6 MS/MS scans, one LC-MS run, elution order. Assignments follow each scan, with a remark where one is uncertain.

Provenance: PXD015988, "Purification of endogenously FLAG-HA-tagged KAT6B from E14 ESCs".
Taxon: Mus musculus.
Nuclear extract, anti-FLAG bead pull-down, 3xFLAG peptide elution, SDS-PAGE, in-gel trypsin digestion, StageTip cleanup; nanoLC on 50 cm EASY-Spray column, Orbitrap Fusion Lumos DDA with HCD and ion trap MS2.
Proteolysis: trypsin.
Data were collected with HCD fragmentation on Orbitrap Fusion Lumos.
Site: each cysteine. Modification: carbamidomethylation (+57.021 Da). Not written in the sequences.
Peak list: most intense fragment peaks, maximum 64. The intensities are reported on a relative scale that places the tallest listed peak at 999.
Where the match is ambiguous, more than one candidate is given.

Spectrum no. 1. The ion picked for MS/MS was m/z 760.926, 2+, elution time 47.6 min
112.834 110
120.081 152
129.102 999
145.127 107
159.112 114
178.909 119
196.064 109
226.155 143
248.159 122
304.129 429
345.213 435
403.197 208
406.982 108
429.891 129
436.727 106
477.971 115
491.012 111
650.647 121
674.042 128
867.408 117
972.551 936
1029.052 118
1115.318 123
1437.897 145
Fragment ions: 248.159 is y2 | 345.213 is y3 | 972.551 is y9 | 129.102 is y1-H2O | 304.129 is b3-H2O | 403.197 is b4-H2O | 226.155 is KP internal | 120.081 is immonium F
First choice: FSSVKPGTFPKPTK - 60%

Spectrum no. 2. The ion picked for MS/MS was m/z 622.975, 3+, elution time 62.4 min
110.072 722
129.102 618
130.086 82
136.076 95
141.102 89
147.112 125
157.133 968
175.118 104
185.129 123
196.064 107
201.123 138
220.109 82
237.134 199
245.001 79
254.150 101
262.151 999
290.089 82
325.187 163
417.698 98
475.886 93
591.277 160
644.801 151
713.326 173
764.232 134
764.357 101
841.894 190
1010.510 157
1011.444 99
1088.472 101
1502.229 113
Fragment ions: 175.118 is y1 | 262.151 is y2 | 591.277 is y5 | 1088.472 is y9 | 644.801 is y11^2 | 713.326 is y12^2 | 841.894 is y15^2 | 185.129 is b2 | 254.150 is b3-H2O | 325.187 is b4-H2O | 157.133 is a2 | 201.123 is IS internal | 237.134 is VH internal | 110.072 is immonium H
First choice: AISAVHSLLCSHDVDSR - 90%
Modified residues: only the fixed ones | Backbone bonds with an ion: 7 of 16 | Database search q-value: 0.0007

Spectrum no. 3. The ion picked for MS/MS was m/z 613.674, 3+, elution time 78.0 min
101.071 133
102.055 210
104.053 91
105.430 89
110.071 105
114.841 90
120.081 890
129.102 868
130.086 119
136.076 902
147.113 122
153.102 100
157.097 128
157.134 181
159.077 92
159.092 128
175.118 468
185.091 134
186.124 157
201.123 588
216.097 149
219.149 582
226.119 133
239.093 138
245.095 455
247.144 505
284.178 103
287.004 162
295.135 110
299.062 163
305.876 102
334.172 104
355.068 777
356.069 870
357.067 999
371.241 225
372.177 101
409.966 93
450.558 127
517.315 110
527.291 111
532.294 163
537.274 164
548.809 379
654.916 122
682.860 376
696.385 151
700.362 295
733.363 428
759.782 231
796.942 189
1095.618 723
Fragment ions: 175.118 is y1 | 371.241 is y3 | 186.124 is y3^2 | 1095.618 is y10 | 796.942 is y15^2 | 247.144 is b2 | 334.172 is b3 | 696.385 is y13-NH3^2 | 219.149 is a2 | 101.071 is immonium Q | 120.081 is immonium F
First choice: VFSPQGKPDLNTALPVR - 90%
Modified residues: none | Backbone bonds with an ion: 5 of 16 | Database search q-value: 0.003 | From protein: Methyl-CpG binding domain protein 3 (Mbd3, D3YTR4)

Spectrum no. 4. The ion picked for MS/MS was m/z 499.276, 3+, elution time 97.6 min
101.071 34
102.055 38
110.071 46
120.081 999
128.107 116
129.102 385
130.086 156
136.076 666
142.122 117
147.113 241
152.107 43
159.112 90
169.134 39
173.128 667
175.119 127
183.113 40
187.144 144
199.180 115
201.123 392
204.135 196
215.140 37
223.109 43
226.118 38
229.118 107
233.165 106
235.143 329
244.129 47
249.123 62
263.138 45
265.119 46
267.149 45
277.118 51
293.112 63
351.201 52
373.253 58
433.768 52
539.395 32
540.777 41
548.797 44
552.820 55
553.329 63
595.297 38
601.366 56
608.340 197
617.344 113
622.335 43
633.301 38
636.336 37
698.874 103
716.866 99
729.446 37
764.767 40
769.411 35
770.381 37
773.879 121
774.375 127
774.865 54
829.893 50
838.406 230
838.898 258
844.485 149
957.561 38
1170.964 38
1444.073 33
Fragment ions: 175.119 is y1 | 373.253 is y3 | 601.366 is y5 | 844.485 is y7 | 957.561 is y8 | 552.820 is y9^2 | 617.344 is y10^2 | 698.874 is y11^2 | 263.138 is b2 | 608.340 is y10-H2O^2 | 235.143 is a2 | 102.055 is immonium E | 120.081 is immonium F | 136.076 is immonium Y
First choice: VYEFLDKLDVVR - 99%
Modified residues: none | Backbone bonds with an ion: 8 of 11 | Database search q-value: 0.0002 | From protein: 26S proteasome non-ATPase regulatory subunit 3 (Psmd3, P14685)

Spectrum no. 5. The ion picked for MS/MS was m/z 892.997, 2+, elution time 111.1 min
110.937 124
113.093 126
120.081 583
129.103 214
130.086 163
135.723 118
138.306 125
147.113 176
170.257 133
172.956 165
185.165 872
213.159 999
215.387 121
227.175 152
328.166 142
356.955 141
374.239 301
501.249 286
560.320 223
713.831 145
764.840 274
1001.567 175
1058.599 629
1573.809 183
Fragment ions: 147.113 is y1 | 374.239 is y3 | 560.320 is y4 | 1058.599 is y9 | 213.159 is b2 | 129.103 is y1-H2O | 130.086 is y1-NH3 | 185.165 is a2 | 227.175 is LL internal
First choice: VLLGSEQGSLQLWNIK - 90%
Modified residues: none | Backbone bonds with an ion: 5 of 15 | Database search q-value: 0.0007 | From protein: WD repeat domain 36 (Wdr36, Q3TAQ9)

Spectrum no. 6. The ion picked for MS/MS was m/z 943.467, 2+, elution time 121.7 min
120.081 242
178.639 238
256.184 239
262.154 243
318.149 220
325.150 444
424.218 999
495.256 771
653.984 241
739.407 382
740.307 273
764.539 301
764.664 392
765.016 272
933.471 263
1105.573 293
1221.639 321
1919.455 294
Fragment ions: 933.471 is y9 | 325.150 is b4 | 424.218 is b5 | 495.256 is b6 | 120.081 is immonium F
First choice: [Gln->pyro-Glu]-QAAAVALTDEPDFDGAALK - 60%